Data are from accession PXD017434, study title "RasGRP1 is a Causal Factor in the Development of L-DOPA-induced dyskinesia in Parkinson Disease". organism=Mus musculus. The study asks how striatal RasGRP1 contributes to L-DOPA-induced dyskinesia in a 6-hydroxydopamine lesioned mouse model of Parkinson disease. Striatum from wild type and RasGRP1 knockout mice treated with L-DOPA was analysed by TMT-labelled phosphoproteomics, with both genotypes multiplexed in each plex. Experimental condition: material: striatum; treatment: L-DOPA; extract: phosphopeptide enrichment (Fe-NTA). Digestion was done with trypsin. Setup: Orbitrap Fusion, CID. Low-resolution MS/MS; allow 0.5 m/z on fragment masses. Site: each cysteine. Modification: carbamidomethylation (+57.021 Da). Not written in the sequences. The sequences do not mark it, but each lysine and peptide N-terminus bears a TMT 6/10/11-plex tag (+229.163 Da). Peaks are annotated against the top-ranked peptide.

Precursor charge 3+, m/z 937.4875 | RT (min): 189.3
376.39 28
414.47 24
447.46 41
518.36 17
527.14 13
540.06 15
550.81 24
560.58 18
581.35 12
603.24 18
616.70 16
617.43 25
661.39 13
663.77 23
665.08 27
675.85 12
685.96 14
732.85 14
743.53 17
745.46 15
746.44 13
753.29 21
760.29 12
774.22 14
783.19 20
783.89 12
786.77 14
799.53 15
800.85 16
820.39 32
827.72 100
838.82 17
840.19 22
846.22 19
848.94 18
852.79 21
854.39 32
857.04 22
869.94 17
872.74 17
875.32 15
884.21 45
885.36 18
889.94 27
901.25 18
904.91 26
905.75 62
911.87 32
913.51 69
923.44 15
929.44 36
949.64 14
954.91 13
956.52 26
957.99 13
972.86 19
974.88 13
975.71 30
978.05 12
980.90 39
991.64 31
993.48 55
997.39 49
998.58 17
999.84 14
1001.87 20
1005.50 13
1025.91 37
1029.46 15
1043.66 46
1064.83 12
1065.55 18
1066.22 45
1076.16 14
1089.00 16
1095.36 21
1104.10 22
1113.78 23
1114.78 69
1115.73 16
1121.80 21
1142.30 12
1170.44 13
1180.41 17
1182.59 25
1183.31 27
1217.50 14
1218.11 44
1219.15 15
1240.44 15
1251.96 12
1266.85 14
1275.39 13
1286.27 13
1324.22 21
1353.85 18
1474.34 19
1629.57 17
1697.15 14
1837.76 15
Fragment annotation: 376.39: y1 +K, 447.46: y2 +A, 560.58: y3 +L, 617.43: y4 +G, 827.72: y6 +PL, 414.47: y6^2+, 1043.66: y8 +TD, 1114.78: y9 +A, 665.08: y11^2+ +TL, 929.44: y16^2+, 957.99: y17^2+ +G, 993.48: y18^2+ +A, 1353.85: b11, 848.94: b14^2+ +ETL, 884.21: b15^2+ +A, 1182.59: b21^2+, 1218.11: b22^2+ +A, 743.53: b13-H3PO4^2+, 840.19: b14-H2O^2+, 1115.73: y9 iso1
Top candidate: ES(ph)VSLAGTPSDETLATDPLGLAK (weak, 40%); ESVS(ph)LAGTPSDETLATDPLGLAK (very weak, 25%); ESVSLAGTPS(ph)DETLATDPLGLAK (very weak, 15%); ESVSLAGT(ph)PSDETLATDPLGLAK (very weak, 15%)
Source protein: Liprin-alpha-3 (Ppfia3, P60469); Residues: 785-807; Taxon: Mus musculus; Precursor neutral mass: 2809.441 Da